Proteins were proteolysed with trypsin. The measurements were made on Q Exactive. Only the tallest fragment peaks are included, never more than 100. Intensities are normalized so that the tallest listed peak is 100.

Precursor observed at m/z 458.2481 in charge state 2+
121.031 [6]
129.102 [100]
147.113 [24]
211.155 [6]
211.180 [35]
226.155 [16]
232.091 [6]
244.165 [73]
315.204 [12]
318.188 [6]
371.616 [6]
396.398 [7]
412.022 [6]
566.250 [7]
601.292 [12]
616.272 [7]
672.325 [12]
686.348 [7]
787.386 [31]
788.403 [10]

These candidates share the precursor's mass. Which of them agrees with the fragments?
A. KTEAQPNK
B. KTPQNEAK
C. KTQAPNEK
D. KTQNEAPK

D, peptide KTQNEAPK. b and y ions matched in the spectrum: 3 for A, 3 for B, 3 for C and 7 for D.

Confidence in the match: 99%
Ion assignments: 129.102 (y1-H2O), 147.113 (y1), 226.155 (y2-H2O), 244.165 (y2), 315.204 (y3), 601.292 (b5), 672.325 (b6), 686.348 (y6), 787.386 (y7)